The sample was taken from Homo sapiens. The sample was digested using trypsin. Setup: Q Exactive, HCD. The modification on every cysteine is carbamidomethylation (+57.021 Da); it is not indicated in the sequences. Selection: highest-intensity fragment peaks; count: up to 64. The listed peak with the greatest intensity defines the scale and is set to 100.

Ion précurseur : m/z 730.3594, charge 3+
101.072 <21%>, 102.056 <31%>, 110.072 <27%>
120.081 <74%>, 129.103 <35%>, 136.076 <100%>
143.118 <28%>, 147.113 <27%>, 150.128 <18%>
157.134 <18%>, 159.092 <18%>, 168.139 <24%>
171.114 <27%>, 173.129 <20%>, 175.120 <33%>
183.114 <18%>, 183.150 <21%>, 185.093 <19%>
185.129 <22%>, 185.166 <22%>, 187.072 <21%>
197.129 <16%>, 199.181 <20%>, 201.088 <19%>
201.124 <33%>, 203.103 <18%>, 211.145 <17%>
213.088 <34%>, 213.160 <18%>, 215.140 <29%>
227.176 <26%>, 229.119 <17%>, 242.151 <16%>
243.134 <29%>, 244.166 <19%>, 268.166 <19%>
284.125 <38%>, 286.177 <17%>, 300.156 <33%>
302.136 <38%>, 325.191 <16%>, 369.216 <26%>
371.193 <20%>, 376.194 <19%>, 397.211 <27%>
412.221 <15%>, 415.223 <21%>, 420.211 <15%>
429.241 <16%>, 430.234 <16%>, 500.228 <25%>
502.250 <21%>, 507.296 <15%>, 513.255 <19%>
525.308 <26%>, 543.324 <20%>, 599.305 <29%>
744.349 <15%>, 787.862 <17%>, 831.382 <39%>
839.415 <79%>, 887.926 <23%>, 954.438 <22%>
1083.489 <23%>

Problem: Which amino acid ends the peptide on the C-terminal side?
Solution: Arginine, R.

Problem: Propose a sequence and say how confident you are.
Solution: ETALLSSGFSLEDPQTHSNR
Est. probability: 0.99

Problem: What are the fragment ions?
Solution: 175.12 = y1, 376.19 = y3, 513.26 = y4, 839.42 = y7, 420.21 = y7^2+, 954.44 = y8, 1083.49 = y9, 744.35 = y13^2+, 787.86 = y14^2+, 831.38 = y15^2+, 887.93 = y16^2+, 302.14 = b3, 415.22 = b4, 213.09 = b2-H2O, 284.13 = b3-H2O, 397.21 = b4-H2O, 102.06 = a1, 203.10 = a2, 268.17 = int TAL-H2O, 286.18 = int TAL, 101.07 = imm Q, 110.07 = imm H, 120.08 = imm F

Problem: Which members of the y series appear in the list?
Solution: y1, y3, y4, y7, y8, y9, y13, y14, y15 and y16.